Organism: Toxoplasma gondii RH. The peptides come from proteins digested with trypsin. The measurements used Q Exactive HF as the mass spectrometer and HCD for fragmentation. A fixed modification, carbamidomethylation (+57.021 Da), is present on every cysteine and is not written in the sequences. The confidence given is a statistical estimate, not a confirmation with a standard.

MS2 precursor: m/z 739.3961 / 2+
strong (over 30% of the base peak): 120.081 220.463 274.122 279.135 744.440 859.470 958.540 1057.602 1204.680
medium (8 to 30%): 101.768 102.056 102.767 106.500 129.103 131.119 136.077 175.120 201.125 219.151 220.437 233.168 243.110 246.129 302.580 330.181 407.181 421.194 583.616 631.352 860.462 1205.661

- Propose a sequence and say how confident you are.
  LCFVVDIINQTR (0.99)

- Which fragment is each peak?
  120.081: imm F
175.120: y1
243.110: int. NQ
246.129: a2
274.122: b2
421.194: b3
631.352: y5
744.440: y6
859.470: y7
958.540: y8
1057.602: y9
1204.680: y10

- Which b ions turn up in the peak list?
  b2 and b3.

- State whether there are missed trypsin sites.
  Zero missed sites.